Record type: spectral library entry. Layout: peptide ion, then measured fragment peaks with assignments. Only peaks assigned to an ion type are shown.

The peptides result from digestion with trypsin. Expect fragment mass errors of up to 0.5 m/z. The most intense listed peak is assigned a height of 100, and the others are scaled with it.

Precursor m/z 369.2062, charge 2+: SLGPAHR
173.05	49 = a2
175.05	4 = y1
201.05	34 = b2
258.25	3 = b3
312.09	6 = y2
354.86	8 = b4
360.21	23 = precursor-H2O++
426.29	3 = b5
480.24	3 = y4
537.36	100 = y5
538.24	4 = y5 13C
Confidence in the match: strong

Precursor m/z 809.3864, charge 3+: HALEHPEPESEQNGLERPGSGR
304.13	32 = b3-H2O
451.25	35 = b4
452.30	10 = b4 13C
473.37	21 = y5
560.41	33 = a5
588.36	72 = b5
589.39	23 = b5 13C
694.24	62 = y13++
798.23	100 = y15-H2O++
Confidence in the match: very strong